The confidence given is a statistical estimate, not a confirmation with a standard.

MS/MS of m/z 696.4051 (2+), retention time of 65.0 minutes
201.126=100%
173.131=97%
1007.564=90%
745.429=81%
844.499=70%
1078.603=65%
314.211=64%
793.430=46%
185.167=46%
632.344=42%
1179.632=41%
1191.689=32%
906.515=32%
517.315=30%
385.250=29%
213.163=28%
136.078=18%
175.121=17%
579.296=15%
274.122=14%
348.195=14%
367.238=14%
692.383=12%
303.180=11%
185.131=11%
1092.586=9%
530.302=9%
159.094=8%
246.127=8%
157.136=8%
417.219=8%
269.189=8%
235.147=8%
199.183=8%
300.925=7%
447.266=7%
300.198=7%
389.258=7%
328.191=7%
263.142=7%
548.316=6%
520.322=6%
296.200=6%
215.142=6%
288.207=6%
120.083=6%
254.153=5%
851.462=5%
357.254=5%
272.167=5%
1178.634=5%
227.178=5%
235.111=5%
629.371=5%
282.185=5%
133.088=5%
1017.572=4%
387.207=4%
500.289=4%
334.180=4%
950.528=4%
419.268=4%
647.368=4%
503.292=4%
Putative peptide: SILAYVLDQTLR
Confidence: 99%
PTMs: none
Intensity explained: 77%
Bonds covered: 10 of 11
Protein match: Valine--tRNA ligase (valS, A0AAW9KDL0)
Observed mass: 1390.796 Da
Assigned peaks: 201.126 = b(2); 173.131 = a(2); 1007.564 = y(8); 745.429 = y(6); 844.499 = y(7); 1078.603 = y(9); 314.211 = b(3); 185.167 = int(VL-CO); 632.344 = y(5); 1191.689 = y(10); 517.315 = y(4); 385.250 = b(4); 213.163 = int(VL); 136.078 = immonium Y; 175.121 = y(1); 348.195 = int(LAY); 367.238 = b(4)-H2O; 185.131 = int(LA); 530.302 = b(5)-H2O; 157.136 = int(LA-CO); 235.147 = int(YV-CO); 199.183 = int(IL-CO); 447.266 = int(LAYV); 389.258 = y(3); 328.191 = int(VLD); 263.142 = int(YV); 548.316 = b(5); 520.322 = a(5); 296.200 = b(3)-H2O; 215.142 = int(TL); 288.207 = y(2); 357.254 = a(4); 227.178 = int(IL); 235.111 = int(AY); 629.371 = b(6)-H2O; 500.289 = y(4)-NH3; 334.180 = int(AYV)

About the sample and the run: Recorded for this sample: material: bacterial cells; medium: meat simulation medium; time: exponential growth phase. Cleavage enzyme: trypsin. Acquisition: HCD on Q Exactive HF-X.